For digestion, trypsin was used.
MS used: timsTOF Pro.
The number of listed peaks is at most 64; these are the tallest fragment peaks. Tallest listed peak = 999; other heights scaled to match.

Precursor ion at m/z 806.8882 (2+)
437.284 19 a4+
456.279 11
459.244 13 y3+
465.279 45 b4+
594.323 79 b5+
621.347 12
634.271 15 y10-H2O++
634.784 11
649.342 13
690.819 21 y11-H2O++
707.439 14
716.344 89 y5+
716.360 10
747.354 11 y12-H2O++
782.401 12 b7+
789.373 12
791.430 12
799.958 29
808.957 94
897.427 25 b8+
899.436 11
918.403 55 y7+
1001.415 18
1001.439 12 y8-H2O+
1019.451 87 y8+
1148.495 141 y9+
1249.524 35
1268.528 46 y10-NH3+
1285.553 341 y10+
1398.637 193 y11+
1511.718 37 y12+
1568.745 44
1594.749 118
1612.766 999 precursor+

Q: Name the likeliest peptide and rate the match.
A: TLLHETSDQEFHR, secure, 99%